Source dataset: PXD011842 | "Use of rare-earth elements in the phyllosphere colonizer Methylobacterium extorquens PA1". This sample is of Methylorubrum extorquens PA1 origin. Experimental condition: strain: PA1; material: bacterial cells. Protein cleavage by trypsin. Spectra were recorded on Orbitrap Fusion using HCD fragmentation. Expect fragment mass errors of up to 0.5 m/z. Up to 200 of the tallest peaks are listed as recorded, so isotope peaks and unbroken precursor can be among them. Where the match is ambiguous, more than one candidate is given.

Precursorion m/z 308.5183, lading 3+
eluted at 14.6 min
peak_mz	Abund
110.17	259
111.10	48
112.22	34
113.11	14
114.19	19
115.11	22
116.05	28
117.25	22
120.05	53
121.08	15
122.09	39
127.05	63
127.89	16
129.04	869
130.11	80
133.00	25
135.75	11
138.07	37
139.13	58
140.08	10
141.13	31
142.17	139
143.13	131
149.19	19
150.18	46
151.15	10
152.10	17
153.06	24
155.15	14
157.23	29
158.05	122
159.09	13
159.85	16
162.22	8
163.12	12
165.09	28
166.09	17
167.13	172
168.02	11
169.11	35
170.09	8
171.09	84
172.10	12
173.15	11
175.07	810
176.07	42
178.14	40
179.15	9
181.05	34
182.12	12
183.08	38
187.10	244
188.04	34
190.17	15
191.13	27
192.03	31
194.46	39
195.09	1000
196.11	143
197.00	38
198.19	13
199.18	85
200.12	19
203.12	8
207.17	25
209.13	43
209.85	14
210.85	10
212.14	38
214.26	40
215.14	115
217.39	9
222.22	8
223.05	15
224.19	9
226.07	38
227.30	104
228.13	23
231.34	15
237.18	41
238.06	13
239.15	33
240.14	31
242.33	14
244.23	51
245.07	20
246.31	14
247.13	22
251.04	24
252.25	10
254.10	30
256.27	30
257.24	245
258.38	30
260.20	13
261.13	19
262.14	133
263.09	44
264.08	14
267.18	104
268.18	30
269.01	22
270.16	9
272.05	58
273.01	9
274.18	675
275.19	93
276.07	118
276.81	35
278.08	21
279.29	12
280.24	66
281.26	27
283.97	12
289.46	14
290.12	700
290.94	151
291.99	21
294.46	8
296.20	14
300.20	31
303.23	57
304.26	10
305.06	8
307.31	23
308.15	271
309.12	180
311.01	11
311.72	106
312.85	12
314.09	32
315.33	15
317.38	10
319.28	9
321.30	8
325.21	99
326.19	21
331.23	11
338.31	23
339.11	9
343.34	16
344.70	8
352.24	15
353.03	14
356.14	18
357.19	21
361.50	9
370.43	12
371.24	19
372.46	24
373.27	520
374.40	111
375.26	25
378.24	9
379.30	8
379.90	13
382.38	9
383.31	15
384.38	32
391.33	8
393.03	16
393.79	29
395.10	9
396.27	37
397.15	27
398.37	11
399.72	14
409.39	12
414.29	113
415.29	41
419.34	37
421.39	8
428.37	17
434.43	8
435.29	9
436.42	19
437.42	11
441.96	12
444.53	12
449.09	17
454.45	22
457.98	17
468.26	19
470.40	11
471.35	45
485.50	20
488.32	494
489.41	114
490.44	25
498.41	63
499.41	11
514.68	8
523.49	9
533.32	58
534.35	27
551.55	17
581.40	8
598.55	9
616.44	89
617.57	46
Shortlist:
1. HGLKDVVR (confidence 99%)
Modified residues: none
Molecular formula: C40H70N14O11
Explained intensity: 43%
Bond coverage: 6 of 7
Neutral mass: 922.533 Da
Order not fixed by the main ion series: H1-G2
Assignments: 158.05 y1-NH3, 167.13 a2, 175.07 y1, 187.10 y3^2+, 195.09 b2, 267.18 b5-H2O^2+, 274.18 y2, 276.07 b5^2+, 290.12 b3-H2O, 373.27 y3, 374.40 y3 isotope, 488.32 y4, 489.41 y4 isotope, 616.44 y5, 617.57 y5 isotope